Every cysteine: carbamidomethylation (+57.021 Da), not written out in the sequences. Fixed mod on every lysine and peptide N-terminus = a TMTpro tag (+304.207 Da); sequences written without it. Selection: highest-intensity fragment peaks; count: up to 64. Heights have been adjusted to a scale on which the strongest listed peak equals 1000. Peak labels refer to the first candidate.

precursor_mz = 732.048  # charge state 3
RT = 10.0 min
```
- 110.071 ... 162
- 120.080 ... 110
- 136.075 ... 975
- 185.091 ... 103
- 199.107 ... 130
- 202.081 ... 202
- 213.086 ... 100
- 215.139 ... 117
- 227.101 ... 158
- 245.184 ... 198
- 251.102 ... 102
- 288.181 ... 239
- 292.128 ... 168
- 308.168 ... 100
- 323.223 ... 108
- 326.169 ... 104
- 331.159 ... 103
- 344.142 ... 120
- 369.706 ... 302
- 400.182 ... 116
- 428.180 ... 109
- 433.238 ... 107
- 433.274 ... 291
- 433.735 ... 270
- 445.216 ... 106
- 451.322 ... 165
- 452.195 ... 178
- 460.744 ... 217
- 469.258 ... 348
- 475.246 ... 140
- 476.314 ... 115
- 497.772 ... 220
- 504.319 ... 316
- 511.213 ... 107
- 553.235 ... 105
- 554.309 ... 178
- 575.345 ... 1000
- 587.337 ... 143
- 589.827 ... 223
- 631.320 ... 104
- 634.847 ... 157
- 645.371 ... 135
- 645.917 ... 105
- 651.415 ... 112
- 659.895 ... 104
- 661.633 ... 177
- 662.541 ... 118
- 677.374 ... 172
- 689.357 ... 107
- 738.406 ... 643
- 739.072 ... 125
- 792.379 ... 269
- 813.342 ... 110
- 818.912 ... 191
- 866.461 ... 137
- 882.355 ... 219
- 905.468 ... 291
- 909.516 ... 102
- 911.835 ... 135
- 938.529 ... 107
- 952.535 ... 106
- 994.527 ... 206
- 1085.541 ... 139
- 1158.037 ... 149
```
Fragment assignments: 575.345: b(3); 136.075: imm(Y); 738.406: b(4); 433.274: b(1); 994.527: b(7); 245.184: y(2); 866.461: b(5); 476.314: a(2)
Proposed peptides:
* QAAYQAGLASPENSEQLI, probability 90%
Modifications: only the fixed ones | Molecular formula: C89[13C]7H153N23[15N]2O33 | Share of listed intensity explained: 29% | Backbone bonds with an ion: 6 of 17 | Protein match: Heat shock 70 kDa protein 12A (HSPA12A, O43301) | Protein positions: 217-234 | Protein's organism: Homo sapiens | Observed mass: 2193.122 Da | Cleavage: one end was not made by the enzyme

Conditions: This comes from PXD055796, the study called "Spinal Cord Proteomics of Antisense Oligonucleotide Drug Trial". The sample was taken from Homo sapiens. Conditions of this sample: run type: fraction series; material: spinal cord tissue; extract: high-pH reversed-phase peptide fraction; fraction: 54. Protein digestion was performed with trypsin. The peptide ions were fragmented by HCD; the mass spectrometer was Orbitrap Astral.